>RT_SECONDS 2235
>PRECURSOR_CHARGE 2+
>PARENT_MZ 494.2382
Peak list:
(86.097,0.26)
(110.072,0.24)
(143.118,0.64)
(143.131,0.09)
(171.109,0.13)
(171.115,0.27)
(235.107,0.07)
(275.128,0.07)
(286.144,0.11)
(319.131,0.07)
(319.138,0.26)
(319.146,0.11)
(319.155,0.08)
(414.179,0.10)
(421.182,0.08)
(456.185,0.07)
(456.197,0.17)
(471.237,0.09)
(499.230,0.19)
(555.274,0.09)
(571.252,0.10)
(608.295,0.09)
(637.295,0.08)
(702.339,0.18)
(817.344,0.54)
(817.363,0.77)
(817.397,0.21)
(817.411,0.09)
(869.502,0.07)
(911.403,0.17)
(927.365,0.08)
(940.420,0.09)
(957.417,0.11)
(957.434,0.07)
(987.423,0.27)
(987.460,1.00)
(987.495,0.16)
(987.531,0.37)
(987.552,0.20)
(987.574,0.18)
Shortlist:
1) GIDFVHHY (confidence 99%)
Precursor mass error: +0.8 ppm | Explained intensity: 40% | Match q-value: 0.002 | Protein: General transcription and DNA repair factor IIH helicase subunit XPD (ERCC2, P18074) | Residues: 607-614 | Taxon: Homo sapiens | Order not fixed by the main ion series: G1-I2, H7-Y8
Peak assignments: 86.097 [L/I immonium], 110.072 [H immonium], 143.118 [a2+], 171.115 [b2+], 286.144 [b3+], 319.138 [y2+], 456.197 [y3+], 499.230 [internal DFVH], 555.274 [y4+], 702.339 [y5+], 817.363 [y6+]

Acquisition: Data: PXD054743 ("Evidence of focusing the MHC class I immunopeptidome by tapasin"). The sample comes from Homo sapiens. The study asks whether the peptide-editing chaperone tapasin focuses the MHC class I peptide repertoire toward high-affinity ligands. MHC class I peptides were eluted from 721.220 cells engineered to express tapasin and one of three closely related allomorphs: HLA-B*44:02 (tapasin dependent), HLA-B*44:05 (tapasin independent) or HLA-B*44:05 W147A (tapasin dependent). The peptides of each line were fractionated into pools and analysed by mass spectrometry. The sample: strain: LCL 721.220; material: B-lymphoblast cell line; genotype: HLA-B*44:02 with tapasin; extract: MHC class I immunoaffinity purified peptides, acid eluted; fraction: 5. A protease was not used on the sample before the peptides were measured. Acquisition was done on TripleTOF 5600.